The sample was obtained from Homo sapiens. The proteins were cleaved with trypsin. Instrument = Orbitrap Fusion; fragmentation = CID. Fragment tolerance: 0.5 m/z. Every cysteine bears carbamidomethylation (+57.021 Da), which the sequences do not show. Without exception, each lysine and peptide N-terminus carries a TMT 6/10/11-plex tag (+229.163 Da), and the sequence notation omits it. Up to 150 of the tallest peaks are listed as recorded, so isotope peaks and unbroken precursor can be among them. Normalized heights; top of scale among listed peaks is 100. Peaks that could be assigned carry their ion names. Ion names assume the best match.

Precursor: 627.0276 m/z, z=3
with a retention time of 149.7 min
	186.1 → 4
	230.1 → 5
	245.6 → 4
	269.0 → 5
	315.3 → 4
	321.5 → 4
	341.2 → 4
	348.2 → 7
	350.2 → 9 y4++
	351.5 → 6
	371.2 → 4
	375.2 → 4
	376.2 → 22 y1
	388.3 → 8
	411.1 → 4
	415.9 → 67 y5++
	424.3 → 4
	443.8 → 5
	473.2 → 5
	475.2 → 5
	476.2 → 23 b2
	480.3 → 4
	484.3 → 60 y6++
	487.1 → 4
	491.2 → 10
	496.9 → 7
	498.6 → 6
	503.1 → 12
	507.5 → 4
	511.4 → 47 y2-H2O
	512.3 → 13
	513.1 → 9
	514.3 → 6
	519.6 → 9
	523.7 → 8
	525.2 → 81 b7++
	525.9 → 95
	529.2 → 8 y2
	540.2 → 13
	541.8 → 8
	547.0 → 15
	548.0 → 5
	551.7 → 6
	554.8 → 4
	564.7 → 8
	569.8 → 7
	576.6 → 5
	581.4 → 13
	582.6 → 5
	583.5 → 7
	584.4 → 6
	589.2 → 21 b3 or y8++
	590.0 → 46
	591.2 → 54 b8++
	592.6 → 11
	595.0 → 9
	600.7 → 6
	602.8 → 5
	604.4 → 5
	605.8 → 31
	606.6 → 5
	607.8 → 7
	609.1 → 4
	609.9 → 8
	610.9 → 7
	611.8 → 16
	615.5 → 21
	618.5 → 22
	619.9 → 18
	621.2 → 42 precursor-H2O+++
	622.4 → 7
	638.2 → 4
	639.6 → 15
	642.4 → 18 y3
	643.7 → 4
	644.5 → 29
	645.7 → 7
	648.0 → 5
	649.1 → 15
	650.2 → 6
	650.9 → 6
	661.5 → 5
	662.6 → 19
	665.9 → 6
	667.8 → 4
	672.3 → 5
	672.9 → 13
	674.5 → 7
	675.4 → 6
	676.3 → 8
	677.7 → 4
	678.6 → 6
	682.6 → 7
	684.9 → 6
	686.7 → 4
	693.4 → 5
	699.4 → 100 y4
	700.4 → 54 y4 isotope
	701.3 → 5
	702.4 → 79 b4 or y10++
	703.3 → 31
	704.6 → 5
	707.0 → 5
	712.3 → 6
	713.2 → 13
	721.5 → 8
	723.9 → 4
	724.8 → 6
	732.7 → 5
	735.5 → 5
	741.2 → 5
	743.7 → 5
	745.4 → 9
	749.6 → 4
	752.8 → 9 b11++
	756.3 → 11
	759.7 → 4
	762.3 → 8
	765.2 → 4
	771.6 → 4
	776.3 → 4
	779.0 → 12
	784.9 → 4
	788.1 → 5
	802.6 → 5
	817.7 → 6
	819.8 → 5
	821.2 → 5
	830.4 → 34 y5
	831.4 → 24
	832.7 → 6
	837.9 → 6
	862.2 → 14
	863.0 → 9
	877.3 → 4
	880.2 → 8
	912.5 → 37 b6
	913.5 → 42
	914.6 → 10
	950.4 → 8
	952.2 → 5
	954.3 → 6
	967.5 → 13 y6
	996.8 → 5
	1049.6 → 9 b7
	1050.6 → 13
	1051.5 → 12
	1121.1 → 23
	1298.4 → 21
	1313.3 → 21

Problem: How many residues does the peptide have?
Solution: The peptide is 12 residues long.

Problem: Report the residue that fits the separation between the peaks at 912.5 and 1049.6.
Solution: The residue mass of histidine (H) is 137.1, which matches the gap of 137.1.

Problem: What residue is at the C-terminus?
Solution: That is lysine (K).

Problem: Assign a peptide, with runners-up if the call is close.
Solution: MDLLPLHMGLH[Oxidation]K
ID confidence: high

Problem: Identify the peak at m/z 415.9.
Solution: Ion: y5++. m/z: 415.9. Corresponds to the last 5 residues (MGLHK), charge 2+.